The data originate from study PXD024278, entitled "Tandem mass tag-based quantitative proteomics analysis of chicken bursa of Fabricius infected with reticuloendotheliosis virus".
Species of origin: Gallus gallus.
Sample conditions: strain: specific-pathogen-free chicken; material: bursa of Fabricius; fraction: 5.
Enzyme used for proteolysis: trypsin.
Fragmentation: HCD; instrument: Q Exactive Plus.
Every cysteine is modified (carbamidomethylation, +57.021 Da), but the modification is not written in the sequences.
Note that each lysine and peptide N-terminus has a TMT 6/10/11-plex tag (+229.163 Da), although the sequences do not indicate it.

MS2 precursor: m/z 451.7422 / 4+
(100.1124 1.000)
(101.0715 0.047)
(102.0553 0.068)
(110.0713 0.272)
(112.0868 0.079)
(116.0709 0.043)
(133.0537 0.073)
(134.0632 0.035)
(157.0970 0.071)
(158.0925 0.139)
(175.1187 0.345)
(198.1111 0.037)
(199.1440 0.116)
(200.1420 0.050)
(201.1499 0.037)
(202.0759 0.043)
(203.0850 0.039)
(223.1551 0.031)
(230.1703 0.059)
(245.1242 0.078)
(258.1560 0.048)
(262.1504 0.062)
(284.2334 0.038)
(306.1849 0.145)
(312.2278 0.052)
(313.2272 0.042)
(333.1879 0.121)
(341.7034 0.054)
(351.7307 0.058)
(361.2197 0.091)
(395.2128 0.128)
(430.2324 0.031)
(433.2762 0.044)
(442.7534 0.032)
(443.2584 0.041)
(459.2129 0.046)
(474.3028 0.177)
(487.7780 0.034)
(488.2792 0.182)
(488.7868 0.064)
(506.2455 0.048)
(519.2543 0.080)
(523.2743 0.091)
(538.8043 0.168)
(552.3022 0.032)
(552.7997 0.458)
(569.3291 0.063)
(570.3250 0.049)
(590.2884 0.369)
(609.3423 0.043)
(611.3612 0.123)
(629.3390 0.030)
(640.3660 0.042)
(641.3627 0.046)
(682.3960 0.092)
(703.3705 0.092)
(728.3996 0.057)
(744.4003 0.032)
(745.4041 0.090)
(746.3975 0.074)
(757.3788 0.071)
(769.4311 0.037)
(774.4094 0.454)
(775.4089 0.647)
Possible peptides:
- KDSDAEIQHM[Oxidation]R - very likely, 95%
Elemental formula: C69[13C]8H128N20[15N]2O25S
Theoretical neutral mass: 1802.9351 Da
Mass error: +2.6 ppm
Protein match: Biorientation of chromosomes in cell division 1 like 1 (BOD1L1, A0A8V0Y0I4)
Position in protein: 689-699
Organism: Gallus gallus
Observed mass: 1802.940 Da
Order not shown by the fragments: K1-D2, S3-A5, H9-M10
Matched peaks:
(100.1124 1.000) (?)
(101.0715 0.047) (imm. Q)
(102.0553 0.068) (imm. E)
(110.0713 0.272) (imm. H)
(112.0868 0.079) (imm. R-17)
(116.0709 0.043) (?)
(133.0537 0.073) (?)
(134.0632 0.035) (?)
(157.0970 0.071) (?)
(158.0925 0.139) (y1-17)
(175.1187 0.345) (y1)
(198.1111 0.037) (?)
(199.1440 0.116) (?)
(200.1420 0.050) (?)
(201.1499 0.037) (?)
(202.0759 0.043) (?)
(203.0850 0.039) (?)
(223.1551 0.031) (?)
(230.1703 0.059) (tag ion)
(245.1242 0.078) (?)
(258.1560 0.048) (y2-64)
(262.1504 0.062) (?)
(284.2334 0.038) (?)
(306.1849 0.145) (?)
(312.2278 0.052) (?)
(313.2272 0.042) (?)
(333.1879 0.121) (?)
(341.7034 0.054) (?)
(351.7307 0.058) (b2^2)
(361.2197 0.091) (?)
(395.2128 0.128) (y3-64)
(430.2324 0.031) (?)
(433.2762 0.044) (?)
(442.7534 0.032) (?)
(443.2584 0.041) (?)
(459.2129 0.046) (y3)
(474.3028 0.177) (?)
(487.7780 0.034) (?)
(488.2792 0.182) (b5^2)
(488.7868 0.064) (?)
(506.2455 0.048) (?)
(519.2543 0.080) (?)
(523.2743 0.091) (y4-64)
(538.8043 0.168) (?)
(552.3022 0.032) (?)
(552.7997 0.458) (b6^2)
(569.3291 0.063) (?)
(570.3250 0.049) (?)
(590.2884 0.369) (?)
(609.3423 0.043) (b7^2)
(611.3612 0.123) (?)
(629.3390 0.030) (?)
(640.3660 0.042) (?)
(641.3627 0.046) (?)
(682.3960 0.092) (?)
(703.3705 0.092) (?)
(728.3996 0.057) (?)
(744.4003 0.032) (?)
(745.4041 0.090) (?)
(746.3975 0.074) (?)
(757.3788 0.071) (?)
(769.4311 0.037) (?)
(774.4094 0.454) (?)
(775.4089 0.647) (?)